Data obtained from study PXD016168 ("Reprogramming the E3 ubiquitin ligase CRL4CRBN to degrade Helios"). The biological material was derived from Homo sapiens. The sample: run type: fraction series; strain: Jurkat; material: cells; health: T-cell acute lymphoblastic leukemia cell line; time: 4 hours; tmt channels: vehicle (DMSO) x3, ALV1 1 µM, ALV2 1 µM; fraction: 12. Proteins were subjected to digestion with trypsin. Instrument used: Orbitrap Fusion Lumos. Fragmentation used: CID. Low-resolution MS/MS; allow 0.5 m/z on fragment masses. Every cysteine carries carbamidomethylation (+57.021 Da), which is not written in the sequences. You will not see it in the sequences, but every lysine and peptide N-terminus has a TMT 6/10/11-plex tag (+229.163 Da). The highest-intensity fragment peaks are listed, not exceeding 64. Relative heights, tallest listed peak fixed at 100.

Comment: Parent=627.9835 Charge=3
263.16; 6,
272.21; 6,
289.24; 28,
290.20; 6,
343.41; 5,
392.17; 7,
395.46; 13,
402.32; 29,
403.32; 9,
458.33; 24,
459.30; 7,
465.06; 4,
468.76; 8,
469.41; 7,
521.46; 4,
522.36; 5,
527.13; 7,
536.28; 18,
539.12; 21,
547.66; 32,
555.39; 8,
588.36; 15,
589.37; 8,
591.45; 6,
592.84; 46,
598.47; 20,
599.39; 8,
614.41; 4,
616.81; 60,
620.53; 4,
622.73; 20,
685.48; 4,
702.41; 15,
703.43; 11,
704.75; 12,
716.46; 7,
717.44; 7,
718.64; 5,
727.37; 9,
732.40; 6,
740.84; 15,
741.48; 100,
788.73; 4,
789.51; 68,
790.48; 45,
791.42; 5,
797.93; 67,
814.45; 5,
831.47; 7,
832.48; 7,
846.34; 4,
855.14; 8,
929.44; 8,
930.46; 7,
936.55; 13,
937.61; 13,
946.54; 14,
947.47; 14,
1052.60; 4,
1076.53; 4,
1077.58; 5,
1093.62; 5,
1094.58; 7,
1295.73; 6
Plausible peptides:
1. IDPAYFDENWLNR (high, 99%)
Formula: C84[13C]4H125N20[15N]O25 | Theoretical neutral mass: 1880.9260 Da | Error: +1.4 ppm | Intensity explained: 42% | Bonds covered: 10 of 12 | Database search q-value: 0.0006 | Source protein: Protein Hook homolog 3 (HOOK3, Q86VS8) | Position in protein: 48-60 | Organism: Homo sapiens | Residues the ladder does not order: A4-Y5, N12-R13
Ion assignments: 289.24 (y_2 +NR); 402.32 (y_3 +L); 588.36 (y_4 +W); 702.41 (y_5 +N); 831.47 (y_6 +E); 946.54 (y_7 +D); 1093.62 (y_8 +F); 547.66 (y_8(2+)); 343.41 (b_1 +I); 458.33 (b_2 +D); 555.39 (b_3 +P); 789.51 (b_5 +AY); 395.46 (b_5(2+)); 936.55 (b_6 +F); 468.76 (b_6(2+)); 740.84 (b_10(2+)); 272.21 (y_2-17); 685.48 (y_5-17); 814.45 (y_6-17); 929.44 (y_7-17); 1076.53 (y_8-17); 598.47 (a_4); 403.32 (y_3 isotope); 459.30 (b_2 isotope); 790.48 (b_5 isotope)